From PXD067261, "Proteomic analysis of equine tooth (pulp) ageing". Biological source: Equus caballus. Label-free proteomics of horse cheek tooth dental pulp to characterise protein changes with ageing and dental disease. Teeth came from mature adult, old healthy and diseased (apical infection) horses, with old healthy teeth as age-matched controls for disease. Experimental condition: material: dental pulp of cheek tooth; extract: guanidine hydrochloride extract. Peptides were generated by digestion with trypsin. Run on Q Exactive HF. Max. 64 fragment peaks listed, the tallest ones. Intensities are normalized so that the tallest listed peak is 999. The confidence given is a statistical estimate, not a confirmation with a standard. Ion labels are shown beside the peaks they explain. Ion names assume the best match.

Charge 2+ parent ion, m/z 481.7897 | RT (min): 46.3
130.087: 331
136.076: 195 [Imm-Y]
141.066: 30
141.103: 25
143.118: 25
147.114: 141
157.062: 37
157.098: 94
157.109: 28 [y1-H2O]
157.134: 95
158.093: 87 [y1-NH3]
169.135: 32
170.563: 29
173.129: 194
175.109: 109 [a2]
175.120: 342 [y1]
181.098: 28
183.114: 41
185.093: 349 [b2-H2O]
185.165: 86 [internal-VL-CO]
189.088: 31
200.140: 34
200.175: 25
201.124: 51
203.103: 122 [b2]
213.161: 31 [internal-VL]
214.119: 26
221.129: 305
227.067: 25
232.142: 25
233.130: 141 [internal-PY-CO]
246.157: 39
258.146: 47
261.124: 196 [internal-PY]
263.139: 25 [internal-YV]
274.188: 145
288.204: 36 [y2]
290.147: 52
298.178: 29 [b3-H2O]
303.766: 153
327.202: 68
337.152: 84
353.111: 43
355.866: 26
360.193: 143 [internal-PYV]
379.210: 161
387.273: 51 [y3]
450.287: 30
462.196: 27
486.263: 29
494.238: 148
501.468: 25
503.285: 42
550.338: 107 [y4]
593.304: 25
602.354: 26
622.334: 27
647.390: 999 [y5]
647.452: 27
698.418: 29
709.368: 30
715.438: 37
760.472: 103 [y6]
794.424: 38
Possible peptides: {"TTIPYVLR": "99%"}
PTMs: none
Theoretical neutral mass: 961.5597 Da
Mass error: +5.4 ppm
Intensity explained: 52%
Taxon: Equus caballus
Observed mass: 961.565 Da
Order not fixed by the main ion series: none